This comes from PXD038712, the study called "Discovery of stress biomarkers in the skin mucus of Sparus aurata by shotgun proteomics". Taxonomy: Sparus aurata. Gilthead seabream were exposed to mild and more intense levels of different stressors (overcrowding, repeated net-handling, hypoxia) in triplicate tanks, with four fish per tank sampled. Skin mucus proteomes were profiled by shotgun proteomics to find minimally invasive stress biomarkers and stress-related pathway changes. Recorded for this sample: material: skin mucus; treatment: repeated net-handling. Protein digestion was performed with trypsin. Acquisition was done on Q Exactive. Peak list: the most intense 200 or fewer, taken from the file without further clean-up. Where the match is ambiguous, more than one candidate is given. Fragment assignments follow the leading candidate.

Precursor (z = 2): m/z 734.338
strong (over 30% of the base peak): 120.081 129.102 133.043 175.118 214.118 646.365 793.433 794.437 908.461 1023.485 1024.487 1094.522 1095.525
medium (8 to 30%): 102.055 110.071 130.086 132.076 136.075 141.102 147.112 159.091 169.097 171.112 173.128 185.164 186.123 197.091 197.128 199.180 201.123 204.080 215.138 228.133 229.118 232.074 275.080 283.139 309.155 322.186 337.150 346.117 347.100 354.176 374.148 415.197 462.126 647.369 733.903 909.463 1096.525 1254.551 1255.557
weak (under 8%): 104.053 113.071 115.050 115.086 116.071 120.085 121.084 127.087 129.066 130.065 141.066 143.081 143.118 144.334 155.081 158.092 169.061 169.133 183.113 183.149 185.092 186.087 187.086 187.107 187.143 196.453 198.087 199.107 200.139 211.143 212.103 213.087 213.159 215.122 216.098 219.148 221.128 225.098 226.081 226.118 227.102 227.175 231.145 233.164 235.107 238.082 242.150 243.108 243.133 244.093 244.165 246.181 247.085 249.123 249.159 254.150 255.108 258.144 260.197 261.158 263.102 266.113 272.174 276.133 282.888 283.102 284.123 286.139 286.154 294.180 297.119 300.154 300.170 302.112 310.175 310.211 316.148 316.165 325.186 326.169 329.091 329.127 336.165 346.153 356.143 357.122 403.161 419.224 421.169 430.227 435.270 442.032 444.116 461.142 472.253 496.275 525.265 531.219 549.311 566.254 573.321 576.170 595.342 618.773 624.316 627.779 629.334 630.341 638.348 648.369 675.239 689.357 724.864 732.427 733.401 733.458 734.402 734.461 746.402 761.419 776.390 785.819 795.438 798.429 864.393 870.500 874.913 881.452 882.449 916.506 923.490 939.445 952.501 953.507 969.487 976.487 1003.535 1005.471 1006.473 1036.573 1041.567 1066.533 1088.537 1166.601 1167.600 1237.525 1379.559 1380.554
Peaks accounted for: 175.118: y1, 322.186: y2, 435.270: y3, 549.311: y4, 646.365: y5, 793.433: y6, 908.461: y7, 1023.485: y8, 1094.522: y9, 1254.551: y10, 627.779: y10^2+, 214.118: b2, 374.148: b3, 675.239: b6, 158.092: y1-NH3, 629.334: y5-NH3, 1005.471: y8-H2O, 1237.525: y10-NH3, 618.773: y10-H2O^2+, 197.091: b2-NH3, 357.122: b3-NH3, 186.123: a2, 346.153: a3, 200.139: int(NL-CO), 204.080: int(C[+57.0215]A-CO), 212.103: int(PN), 228.133: int(NL), 232.074: int(C[+57.0215]A), 233.164: int(LF-CO), 235.107: int(DF-CO), 247.085: int(NC[+57.0215]-CO), 261.158: int(LF), 263.102: int(DF), 275.080: int(NC[+57.0215]), 325.186: int(PNL), 346.117: int(NC[+57.0215]A), 347.100: int(C[+57.0215]AD), 461.142: int(NC[+57.0215]AD), 462.126: int(C[+57.0215]ADD), 472.253: int(FPNL), 120.081: immonium F, 133.043: immonium C(cam), 121.084: immonium F M+1, 215.122: b2 M+1, 630.341: y5-NH3 M+1, 647.369: y5 M+1, 648.369: y5 M+2, 794.437: y6 M+1, 795.438: y6 M+2, 909.463: y7 M+1, 1006.473: y8-H2O M+1, 1024.487: y8 M+1, 1095.525: y9 M+1, 1096.525: y9 M+2, 1255.557: y10 M+1
Proposed sequence: VNC[+57.0215]ADDFPNLFR (secure, 99%)
Mods: carbamidomethylation on C3 | Chemical formula: C64H94N18O20S | Matched intensity: 53% | Bond coverage: 10 of 11 | Neutral mass: 1466.661 Da | Residues whose order the peaks leave open: V1-N2